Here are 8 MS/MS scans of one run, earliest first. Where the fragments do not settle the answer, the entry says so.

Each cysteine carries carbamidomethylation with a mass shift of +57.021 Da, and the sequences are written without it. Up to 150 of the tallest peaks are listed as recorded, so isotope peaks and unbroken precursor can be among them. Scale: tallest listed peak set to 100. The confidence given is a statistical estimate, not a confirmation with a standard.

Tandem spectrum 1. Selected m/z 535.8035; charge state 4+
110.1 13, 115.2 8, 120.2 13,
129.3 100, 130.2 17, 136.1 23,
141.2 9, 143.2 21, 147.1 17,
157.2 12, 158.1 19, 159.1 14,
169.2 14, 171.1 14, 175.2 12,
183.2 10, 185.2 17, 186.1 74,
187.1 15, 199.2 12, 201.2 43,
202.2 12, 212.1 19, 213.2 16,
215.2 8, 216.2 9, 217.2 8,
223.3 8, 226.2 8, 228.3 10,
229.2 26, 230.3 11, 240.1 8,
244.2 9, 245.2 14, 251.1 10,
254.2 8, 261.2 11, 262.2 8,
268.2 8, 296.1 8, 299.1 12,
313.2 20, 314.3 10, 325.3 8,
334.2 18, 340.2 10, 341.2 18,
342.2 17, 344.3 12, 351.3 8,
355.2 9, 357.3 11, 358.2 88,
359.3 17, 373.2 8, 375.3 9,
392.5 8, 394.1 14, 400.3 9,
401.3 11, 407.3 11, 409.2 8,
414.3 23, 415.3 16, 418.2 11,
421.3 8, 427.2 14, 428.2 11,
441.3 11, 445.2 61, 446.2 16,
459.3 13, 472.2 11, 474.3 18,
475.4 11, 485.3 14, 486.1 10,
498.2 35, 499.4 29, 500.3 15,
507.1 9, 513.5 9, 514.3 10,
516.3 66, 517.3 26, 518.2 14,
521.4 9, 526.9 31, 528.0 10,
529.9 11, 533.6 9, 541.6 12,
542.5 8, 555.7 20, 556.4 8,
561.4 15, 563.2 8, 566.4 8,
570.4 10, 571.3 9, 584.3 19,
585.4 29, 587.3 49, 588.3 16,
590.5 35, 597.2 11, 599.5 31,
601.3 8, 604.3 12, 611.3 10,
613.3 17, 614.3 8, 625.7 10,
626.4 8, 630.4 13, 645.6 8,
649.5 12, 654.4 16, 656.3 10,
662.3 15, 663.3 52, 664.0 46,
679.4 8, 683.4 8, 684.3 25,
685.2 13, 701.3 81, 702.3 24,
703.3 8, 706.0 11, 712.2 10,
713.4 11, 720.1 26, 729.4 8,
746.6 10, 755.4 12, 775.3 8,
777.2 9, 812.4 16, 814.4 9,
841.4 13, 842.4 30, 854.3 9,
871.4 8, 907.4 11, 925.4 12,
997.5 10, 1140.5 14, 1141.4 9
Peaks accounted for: 147.1: y1 | 261.2: y2 | 358.2: y3 | 445.2: y4 | 516.3: y5 | 587.3: y6 | 701.3: y7 | 814.4: y8 | 871.4: y9 | 186.1: b2 | 498.2: b5 | 841.4: b8 | 421.3: b8++ | 599.5: b12++ | 663.3: b14++ | 720.1: b15++ | 777.2: b16++ | 244.2: y2-NH3 | 340.2: y3-H2O | 683.4: y7-H2O | 158.1: a2 | 812.4: b17++ or y17-H2O++ | 997.5: b10 or b21++ | 359.3: y3 isotope | 446.2: y4 isotope | 517.3: y5 isotope | 588.3: y6 isotope | 702.3: y7 isotope
Likeliest peptide: GKPSKPFVGVLSAGINAASPNK at M+1
Probability correct: 0.90
PTMs: none | Theoretical neutral mass: 2138.1848 Da | Cleavages seen: 13 of 21 | Observed mass: 2139.185 Da (M+1 peak)

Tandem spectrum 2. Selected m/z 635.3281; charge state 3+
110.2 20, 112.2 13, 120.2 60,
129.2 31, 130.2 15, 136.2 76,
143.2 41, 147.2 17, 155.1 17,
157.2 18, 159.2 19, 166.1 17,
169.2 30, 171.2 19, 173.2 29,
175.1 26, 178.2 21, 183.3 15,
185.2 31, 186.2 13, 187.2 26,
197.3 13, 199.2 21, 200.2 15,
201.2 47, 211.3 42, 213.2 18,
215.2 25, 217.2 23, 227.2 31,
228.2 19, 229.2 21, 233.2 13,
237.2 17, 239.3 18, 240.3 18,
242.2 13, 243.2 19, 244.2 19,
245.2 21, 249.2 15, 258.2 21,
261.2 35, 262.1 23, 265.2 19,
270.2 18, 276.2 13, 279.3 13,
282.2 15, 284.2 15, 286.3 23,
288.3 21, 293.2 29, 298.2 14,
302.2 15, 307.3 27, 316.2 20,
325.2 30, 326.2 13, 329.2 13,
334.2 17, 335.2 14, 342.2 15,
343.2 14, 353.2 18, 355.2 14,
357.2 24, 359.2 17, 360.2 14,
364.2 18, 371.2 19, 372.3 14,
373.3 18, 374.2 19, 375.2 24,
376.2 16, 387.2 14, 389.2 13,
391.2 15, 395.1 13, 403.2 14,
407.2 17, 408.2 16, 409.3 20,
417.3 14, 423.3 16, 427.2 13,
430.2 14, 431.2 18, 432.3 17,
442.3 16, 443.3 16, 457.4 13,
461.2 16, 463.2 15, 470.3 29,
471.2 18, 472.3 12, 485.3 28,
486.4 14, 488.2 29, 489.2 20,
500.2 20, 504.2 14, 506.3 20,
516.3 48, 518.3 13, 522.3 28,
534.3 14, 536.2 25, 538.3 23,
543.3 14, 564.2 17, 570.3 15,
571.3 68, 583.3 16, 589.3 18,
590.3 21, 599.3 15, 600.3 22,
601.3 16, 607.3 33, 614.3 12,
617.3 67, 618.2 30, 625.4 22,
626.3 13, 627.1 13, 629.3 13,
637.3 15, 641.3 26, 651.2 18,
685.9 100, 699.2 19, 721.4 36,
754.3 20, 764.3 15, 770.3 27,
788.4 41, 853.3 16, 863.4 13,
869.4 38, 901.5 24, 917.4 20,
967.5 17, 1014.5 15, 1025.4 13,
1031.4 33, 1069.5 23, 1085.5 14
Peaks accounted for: no assignments
Likeliest peptide: no reliable match
Observed mass: 1902.962 Da

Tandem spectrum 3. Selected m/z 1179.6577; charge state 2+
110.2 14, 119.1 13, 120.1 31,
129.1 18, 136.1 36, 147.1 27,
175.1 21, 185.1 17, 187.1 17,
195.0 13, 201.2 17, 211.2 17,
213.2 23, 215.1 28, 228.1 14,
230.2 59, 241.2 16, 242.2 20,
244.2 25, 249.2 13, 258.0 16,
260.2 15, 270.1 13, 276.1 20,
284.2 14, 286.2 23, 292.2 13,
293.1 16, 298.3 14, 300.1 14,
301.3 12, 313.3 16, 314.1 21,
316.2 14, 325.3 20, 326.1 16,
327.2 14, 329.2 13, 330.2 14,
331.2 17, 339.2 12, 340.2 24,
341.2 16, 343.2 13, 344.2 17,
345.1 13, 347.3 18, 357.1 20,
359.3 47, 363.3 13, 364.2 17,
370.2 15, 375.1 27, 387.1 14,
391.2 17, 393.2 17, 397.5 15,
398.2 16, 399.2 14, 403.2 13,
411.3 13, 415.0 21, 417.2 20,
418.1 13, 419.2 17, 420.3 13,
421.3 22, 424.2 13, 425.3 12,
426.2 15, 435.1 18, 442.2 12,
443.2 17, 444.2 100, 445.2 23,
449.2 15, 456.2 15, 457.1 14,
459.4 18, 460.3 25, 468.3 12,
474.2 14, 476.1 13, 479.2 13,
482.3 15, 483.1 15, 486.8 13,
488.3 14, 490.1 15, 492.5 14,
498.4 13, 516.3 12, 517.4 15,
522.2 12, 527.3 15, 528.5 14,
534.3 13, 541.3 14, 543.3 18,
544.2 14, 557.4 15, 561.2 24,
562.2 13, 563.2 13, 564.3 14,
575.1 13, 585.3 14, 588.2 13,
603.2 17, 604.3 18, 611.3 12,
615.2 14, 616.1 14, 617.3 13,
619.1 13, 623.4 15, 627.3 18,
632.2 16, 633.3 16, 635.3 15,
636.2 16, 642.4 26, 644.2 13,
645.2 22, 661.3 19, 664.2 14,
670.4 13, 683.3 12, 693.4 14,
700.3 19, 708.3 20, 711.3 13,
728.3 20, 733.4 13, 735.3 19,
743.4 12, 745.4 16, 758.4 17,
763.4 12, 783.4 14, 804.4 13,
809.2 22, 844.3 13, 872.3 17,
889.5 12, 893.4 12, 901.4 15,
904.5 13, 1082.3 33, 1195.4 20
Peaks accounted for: no assignments
Likeliest peptide: no confident match
Observed mass: 2357.301 Da

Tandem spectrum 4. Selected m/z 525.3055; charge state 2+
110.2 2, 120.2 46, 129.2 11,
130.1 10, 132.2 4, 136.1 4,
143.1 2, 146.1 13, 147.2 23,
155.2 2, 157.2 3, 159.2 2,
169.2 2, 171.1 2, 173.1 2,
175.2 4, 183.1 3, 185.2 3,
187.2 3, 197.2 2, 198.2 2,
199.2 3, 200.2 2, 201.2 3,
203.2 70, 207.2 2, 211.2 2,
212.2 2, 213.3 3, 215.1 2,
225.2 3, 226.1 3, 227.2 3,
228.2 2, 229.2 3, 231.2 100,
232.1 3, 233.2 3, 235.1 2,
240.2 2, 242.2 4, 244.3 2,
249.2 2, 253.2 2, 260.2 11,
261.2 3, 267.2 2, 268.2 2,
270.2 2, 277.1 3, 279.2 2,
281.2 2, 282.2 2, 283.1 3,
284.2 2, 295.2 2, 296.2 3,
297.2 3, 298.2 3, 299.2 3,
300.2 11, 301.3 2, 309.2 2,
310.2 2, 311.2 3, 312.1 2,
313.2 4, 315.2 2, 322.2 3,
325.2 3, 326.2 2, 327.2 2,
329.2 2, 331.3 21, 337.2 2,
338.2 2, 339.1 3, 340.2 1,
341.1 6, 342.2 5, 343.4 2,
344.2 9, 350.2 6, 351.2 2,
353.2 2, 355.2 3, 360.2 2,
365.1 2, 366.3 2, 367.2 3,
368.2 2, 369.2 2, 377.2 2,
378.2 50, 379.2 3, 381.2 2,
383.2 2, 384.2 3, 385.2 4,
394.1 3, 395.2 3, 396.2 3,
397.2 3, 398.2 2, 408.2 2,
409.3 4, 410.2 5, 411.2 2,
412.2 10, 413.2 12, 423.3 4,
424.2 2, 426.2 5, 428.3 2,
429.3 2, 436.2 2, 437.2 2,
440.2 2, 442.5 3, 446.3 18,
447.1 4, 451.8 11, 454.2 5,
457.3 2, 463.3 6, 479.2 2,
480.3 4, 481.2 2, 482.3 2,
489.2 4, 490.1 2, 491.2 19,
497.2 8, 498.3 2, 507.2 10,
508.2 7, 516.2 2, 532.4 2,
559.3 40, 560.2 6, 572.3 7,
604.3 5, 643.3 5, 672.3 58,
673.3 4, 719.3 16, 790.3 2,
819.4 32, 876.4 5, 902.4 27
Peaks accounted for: no assignments
Likeliest peptide: not identified
Observed mass: 1048.596 Da

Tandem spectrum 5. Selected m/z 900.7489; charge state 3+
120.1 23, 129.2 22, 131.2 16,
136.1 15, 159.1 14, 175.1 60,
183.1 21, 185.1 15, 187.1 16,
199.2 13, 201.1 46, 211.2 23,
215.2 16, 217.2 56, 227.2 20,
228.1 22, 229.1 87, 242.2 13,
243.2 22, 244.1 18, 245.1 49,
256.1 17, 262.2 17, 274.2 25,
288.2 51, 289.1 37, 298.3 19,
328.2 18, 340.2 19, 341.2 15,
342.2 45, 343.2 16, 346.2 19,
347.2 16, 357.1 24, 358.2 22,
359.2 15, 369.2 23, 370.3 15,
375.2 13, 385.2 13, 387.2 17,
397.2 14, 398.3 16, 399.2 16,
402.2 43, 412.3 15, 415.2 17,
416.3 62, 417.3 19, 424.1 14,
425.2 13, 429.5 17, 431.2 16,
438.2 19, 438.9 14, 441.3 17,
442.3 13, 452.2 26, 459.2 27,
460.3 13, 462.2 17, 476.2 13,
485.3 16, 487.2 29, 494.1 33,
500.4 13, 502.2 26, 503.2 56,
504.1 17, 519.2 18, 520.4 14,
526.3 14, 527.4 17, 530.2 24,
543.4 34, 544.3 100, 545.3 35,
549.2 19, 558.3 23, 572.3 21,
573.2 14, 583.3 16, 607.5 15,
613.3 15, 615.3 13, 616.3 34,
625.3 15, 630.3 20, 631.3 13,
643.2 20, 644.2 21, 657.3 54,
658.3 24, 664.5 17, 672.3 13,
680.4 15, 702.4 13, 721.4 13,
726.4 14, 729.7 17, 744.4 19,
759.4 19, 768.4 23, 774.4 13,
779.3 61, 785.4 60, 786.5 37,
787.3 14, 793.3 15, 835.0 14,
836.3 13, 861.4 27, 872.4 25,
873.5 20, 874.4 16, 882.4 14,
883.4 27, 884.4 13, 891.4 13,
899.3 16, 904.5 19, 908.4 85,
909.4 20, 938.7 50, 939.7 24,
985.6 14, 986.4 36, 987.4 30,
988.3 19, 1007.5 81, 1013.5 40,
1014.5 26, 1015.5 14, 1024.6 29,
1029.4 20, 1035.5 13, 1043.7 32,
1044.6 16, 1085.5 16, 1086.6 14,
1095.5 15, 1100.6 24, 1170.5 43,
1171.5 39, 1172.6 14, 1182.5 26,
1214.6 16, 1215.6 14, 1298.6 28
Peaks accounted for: no assignments
Likeliest peptide: unassigned
Observed mass: 2699.225 Da

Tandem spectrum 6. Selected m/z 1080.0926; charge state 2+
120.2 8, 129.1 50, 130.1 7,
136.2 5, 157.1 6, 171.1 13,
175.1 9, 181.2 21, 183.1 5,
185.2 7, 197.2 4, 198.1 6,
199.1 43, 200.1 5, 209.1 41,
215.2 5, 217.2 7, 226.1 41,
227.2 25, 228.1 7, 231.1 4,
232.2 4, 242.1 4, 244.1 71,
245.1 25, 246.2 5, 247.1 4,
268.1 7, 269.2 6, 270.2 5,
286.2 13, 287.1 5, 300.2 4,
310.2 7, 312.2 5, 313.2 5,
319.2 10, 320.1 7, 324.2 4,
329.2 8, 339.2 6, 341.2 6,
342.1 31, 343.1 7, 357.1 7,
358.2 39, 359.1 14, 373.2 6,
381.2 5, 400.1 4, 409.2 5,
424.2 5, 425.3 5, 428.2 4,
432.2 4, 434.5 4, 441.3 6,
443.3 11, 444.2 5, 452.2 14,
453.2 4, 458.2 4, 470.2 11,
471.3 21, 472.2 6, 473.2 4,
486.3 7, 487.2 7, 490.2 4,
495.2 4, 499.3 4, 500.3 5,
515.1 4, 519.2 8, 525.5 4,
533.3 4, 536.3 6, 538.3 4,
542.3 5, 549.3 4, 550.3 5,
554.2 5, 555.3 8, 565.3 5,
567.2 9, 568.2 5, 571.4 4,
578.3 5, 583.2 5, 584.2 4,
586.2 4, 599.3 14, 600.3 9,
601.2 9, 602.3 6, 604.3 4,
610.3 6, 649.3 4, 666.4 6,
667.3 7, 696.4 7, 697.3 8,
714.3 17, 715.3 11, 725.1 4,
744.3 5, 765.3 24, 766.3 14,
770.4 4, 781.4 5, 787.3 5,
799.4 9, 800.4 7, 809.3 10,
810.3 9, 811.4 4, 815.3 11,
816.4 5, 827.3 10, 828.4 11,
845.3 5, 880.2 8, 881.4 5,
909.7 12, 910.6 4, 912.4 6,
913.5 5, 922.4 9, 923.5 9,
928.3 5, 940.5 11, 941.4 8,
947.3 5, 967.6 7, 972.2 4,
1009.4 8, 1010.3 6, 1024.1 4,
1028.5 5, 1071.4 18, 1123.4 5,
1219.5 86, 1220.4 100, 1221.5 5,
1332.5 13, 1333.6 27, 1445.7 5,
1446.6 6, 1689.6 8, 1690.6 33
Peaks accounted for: no assignments
Likeliest peptide: no reliable match
Observed mass: 2158.171 Da

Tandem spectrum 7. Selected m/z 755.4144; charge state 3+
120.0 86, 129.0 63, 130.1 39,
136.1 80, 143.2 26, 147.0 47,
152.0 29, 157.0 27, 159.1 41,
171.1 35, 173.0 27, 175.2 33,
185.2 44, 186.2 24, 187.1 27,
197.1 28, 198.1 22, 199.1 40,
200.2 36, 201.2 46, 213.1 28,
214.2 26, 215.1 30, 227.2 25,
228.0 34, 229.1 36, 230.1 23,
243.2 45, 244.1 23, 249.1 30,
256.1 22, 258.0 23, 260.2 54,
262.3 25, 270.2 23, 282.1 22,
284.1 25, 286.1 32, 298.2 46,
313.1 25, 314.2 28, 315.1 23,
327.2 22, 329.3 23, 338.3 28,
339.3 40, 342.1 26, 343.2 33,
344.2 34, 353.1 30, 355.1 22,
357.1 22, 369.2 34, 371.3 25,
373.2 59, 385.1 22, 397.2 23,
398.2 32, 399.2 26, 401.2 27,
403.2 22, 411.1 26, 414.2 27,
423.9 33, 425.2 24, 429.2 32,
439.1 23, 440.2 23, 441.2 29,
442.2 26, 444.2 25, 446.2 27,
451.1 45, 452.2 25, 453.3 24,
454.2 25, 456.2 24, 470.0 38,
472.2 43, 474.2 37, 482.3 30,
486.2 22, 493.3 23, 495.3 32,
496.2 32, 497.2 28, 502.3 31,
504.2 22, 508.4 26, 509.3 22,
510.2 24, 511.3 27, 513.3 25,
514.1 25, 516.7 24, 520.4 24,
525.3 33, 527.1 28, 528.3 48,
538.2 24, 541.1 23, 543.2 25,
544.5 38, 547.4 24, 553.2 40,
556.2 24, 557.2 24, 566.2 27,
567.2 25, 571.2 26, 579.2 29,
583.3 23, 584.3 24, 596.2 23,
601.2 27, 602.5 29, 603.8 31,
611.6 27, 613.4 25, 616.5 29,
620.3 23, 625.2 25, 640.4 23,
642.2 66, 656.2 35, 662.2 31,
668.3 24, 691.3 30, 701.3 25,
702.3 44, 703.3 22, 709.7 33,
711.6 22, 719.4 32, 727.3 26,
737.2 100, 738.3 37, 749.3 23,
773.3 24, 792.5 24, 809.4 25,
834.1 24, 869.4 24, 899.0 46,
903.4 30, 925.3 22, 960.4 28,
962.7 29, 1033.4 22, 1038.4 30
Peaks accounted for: 175.2: y1 | 528.3: y4 | 313.1: b3 | 543.2: b5
Likeliest peptide: AKIETLARDHGLM[+15.9949]NAVKPQR
Probability correct: 0.50
Observed mass: 2263.221 Da

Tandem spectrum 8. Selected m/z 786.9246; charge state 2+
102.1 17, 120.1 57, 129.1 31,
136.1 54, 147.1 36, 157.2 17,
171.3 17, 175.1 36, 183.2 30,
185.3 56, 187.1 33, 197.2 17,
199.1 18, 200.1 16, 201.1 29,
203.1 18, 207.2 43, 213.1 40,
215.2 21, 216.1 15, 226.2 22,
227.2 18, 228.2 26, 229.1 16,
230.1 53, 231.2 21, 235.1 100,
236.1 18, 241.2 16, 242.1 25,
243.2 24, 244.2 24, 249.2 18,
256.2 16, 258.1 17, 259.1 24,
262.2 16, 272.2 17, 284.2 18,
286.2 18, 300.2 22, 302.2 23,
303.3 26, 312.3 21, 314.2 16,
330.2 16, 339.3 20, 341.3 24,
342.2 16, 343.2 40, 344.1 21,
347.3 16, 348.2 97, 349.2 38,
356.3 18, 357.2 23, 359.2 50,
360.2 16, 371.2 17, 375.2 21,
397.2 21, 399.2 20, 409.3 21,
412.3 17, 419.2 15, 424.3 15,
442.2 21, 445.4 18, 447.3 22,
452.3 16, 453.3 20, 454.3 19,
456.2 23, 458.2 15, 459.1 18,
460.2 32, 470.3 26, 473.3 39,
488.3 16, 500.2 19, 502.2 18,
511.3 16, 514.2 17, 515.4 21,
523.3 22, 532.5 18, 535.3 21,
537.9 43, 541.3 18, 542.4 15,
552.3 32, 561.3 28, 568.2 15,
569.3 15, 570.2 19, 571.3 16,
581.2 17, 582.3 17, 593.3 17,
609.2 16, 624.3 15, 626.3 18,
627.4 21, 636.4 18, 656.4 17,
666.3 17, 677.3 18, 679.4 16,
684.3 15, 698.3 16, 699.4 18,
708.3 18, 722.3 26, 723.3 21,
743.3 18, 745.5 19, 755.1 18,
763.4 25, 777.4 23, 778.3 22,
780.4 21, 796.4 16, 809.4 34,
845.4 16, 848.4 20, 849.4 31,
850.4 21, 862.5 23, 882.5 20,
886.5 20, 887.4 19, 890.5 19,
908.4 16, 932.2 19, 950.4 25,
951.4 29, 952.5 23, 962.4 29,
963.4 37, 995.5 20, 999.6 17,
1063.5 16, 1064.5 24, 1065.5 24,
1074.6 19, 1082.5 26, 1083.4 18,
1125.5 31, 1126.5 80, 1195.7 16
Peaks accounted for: no assignments
Likeliest peptide: no confident match
Observed mass: 1571.835 Da

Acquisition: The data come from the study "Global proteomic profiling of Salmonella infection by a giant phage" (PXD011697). This sample is of Salmonella phage SPN3US origin. Conditions of this sample: material: cells; medium: M9CA medium with glucose. Protease for the digest: trypsin. Spectra were acquired on Orbitrap Fusion Lumos. Low-resolution MS/MS; allow 0.5 m/z on fragment masses.